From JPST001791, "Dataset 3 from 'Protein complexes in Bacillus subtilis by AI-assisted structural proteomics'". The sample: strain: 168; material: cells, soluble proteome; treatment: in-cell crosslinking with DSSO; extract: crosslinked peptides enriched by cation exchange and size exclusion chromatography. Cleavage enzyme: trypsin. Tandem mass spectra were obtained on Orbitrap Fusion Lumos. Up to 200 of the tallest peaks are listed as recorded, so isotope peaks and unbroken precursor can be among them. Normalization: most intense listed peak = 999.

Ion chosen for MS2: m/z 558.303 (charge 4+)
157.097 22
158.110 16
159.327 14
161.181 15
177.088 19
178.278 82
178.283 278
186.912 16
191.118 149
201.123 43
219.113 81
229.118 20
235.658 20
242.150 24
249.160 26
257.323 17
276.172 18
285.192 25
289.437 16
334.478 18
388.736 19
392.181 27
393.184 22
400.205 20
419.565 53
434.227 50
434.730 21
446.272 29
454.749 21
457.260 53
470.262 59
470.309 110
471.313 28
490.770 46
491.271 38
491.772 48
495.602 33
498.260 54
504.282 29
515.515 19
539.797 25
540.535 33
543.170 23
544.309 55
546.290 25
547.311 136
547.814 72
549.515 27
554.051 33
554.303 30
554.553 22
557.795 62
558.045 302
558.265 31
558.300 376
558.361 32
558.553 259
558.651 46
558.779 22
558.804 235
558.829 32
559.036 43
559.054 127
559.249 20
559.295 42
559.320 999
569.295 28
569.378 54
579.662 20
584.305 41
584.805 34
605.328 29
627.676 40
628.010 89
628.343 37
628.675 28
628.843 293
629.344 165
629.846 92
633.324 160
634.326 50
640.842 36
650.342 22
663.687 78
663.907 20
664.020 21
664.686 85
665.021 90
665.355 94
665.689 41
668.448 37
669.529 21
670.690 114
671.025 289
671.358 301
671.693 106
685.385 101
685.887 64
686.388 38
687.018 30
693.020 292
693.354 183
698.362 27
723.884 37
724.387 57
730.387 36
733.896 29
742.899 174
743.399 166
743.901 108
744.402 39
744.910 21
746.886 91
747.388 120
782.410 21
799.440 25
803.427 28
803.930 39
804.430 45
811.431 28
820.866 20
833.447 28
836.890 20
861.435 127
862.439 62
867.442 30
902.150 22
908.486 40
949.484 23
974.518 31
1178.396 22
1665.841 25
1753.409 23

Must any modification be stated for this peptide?
No modifications to list.

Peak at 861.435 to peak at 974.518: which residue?
Delta = 113.083; match: leucine or isoleucine (L/I) (residue mass 113.084).

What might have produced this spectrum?
LQLDYLDLYLIHWPGKDK (very high)

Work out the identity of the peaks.
558.30 → prec++++
628.84 → y10++
558.55 → prec++++ M+1
558.80 → prec++++ M+2
742.90 → y12++
743.40 → y12++ M+1
629.34 → y10++ M+1
633.32 → b5
547.31 → y9++
559.05 → prec++++ M+3
861.44 → b7
743.90 → y12++ M+2
685.39 → y11++
629.85 → y10++ M+2
663.69 → y16+++
547.81 → y9++ M+1
685.89 → y11++ M+1
862.44 → b7 M+1
470.26 → b4
544.31 → y5
457.26 → y11+++
419.57 → y10+++
634.33 → b5 M+1
434.23 → y7++
490.77 → y8++
744.40 → y12++ M+3
686.39 → y11++ M+2
491.27 → y8++ M+1
730.39 → y6
554.05 → prec-NH3++++
495.60 → y12+++
974.52 → b8
554.30 → prec-NH3++++ M+1
867.44 → y7
733.90 → y12-H2O++
605.33 → a5
392.18 → internal LDY
799.44 → y13++
242.15 → b2
554.55 → prec-NH3++++ M+2
664.02 → y16+++ M+1
434.73 → y7++ M+1

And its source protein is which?
Glyoxal reductase (yvgN, O32210), residues 101 to 118.

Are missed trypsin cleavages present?
missed=1; after K16.

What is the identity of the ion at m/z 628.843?
The identity of the m/z 628.843 peak is y10++: the last 10 residues (YLIHWPGKDK), charge 2+.

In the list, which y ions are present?
y5, y6, y7, y8, y9, y10, y11, y12, y13 and y16.